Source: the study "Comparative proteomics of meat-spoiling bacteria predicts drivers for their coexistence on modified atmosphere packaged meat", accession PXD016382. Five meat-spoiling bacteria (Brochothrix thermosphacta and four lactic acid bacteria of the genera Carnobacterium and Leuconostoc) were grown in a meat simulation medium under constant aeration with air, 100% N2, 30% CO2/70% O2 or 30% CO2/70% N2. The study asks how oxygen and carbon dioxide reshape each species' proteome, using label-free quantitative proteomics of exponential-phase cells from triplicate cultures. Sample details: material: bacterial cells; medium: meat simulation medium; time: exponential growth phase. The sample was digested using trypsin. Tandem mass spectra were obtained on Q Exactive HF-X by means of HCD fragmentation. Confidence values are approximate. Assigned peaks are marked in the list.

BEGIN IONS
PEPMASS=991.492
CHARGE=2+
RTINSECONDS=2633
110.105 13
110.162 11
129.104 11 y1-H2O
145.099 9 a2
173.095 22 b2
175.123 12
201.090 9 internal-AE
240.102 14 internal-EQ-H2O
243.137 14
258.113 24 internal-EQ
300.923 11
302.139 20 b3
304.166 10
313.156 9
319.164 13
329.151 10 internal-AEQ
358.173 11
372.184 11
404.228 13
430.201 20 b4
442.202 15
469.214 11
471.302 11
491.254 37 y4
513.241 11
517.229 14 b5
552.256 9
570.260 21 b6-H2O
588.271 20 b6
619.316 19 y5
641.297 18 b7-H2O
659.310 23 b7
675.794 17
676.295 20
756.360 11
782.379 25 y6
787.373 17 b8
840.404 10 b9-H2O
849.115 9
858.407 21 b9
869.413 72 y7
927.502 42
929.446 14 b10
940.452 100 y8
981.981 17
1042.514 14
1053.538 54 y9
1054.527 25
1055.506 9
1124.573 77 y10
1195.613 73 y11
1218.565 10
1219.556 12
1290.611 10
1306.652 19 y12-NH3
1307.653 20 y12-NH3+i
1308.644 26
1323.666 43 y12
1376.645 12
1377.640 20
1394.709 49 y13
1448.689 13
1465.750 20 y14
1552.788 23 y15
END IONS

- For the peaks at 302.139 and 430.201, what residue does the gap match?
  Observed difference: 128.062. Matching residue: glutamine (Q). Residue mass: 128.059.

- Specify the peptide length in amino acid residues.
  19 residues long.

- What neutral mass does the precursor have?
  1980.969 Da [(m/z − 1.00728) × 2].

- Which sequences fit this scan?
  {"TAEQSAAQAALASYQSQEK": "99%"}